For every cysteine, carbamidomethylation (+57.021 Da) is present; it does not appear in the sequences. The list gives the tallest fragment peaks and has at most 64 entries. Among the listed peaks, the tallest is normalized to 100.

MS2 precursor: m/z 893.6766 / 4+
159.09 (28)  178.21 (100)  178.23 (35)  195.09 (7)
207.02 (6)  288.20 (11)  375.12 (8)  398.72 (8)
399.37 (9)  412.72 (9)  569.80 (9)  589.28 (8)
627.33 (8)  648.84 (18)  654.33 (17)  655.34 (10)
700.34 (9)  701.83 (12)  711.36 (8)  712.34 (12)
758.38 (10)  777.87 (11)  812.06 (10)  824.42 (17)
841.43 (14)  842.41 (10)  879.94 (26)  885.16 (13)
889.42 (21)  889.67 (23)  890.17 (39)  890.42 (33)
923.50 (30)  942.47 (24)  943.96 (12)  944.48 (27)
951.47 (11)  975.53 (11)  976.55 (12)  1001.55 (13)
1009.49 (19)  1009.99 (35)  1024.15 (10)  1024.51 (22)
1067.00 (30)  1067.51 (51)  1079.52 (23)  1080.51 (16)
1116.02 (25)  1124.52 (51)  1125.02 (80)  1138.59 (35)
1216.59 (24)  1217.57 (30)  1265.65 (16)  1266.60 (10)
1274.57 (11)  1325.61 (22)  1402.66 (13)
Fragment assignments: 288.20 = y2 +LR, 841.43 = y6, 942.47 = y7 +T, 1079.52 = y8 +H, 1216.59 = y9 +H, 1402.66 = y10 +W, 701.83 = y10++, 758.38 = y11++ +I, 943.96 = y13++ +EK(gg), 1009.49 = y14++ +M, 1067.00 = y15++ +D, 1124.52 = y16++ +D, 1217.57 = y17++ +W, 1274.57 = y18++ +N, 923.50 = b8, 1138.59 = b10 +TN, 569.80 = b10++, 777.87 = b13++ +WDD, 1116.02 = y16-NH3++, 654.33 = b11-NH3++, 711.36 = b12-H2O++, 889.42 = precursor-NH3++++, 159.09 = imm W, 889.67 = precursor-NH3++++ M+1, 1067.51 = y15++ M+1, 1125.02 = y16++ M+1
Suggested sequence: YPIEHGIITNWDDMEK(gg)IWHHTFYNELR
How sure: 0.99
Mods: a diglycine remnant of ubiquitin on K16
Elemental formula: C164H231N43O46S
Error: -0.2 ppm
Explained intensity: 51%
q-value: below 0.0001

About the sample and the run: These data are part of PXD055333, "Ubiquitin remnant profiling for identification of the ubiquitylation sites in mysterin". This sample is of Homo sapiens origin. Recorded for this sample: strain: HEK293T; material: cells; genotype: mysterin RING finger mutant (H4014N) overexpression; extract: K-ε-GG ubiquitin remnant peptide enrichment. The proteins underwent trypsin digestion. Fragmentation by HCD; spectra measured on Orbitrap Fusion Lumos.